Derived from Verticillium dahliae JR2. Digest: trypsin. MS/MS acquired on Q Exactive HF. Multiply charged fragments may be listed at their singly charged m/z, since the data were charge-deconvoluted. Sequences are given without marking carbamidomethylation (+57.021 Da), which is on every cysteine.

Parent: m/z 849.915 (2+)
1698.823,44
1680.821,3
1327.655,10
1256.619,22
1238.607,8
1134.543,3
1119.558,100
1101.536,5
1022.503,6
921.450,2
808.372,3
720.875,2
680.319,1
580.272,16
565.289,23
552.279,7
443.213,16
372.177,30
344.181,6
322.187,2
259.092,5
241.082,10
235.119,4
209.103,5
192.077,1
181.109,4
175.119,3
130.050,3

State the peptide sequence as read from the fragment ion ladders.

For precursor m/z 849.915 and charge 2+: neutral mass 1697.815 Da.

y ladder from the C-terminus, baseline water + proton = 19.018:
y1 175.119: +156.101 = R
y2 322.187: +147.068 = F
y4 565.289: +243.102 = maybe D + K, or D + Q, or E + N, or G + W; order not shown
y5 680.319: +115.030 = D
y6 808.372: +128.053 = Q
y7 921.450: +113.078 = L/I
y8 1022.503: +101.053 = T
y9 1119.558: +97.055 = P
y10 1256.619: +137.061 = H
y11 1327.655: +71.036 = A
Difference between MH+ and the last y ion: 371.17 = a gap that this step does not resolve

The b ions, taken from the N-terminus, build up from a proton (1.007):
b1 130.050: +129.043 = tentatively E
b2 259.092: +129.042 = E
b3 372.177: +113.085 = L/I
b4 443.213: +71.036 = A
b5 580.272: +137.059 = H
b? 1134.543: +554.271 = a gap that this step does not resolve

The steps fix (129.043 Da)ELAHPTLQD(243.102 Da)FR, where a mass stands for residues that they leave open. L = Leu or Ile.

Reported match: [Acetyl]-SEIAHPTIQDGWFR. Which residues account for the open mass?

- [Acetyl]-S: calculated 129.043, observed 129.043
- GW: calculated 243.101, observed 243.102
Peptide mass: 1697.816 Da (calculated).

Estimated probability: 99%
Peaks accounted for:
- 175.119: y1
- 322.187: y2
- 565.289: y4
- 680.319: y5
- 808.372: y6
- 921.450: y7
- 1022.503: y8
- 1119.558: y9
- 1256.619: y10
- 1327.655: y11
- 720.875: y12^2
- 130.050: b1
- 259.092: b2
- 372.177: b3
- 443.213: b4
- 580.272: b5
- 1134.543: b10
- 1238.607: y10-18
- 241.082: b2-18
- 344.181: a3
- 552.279: a5
- 1698.823: parent
- 181.109: AH-28 internal
- 209.103: AH internal
- 235.119: HP internal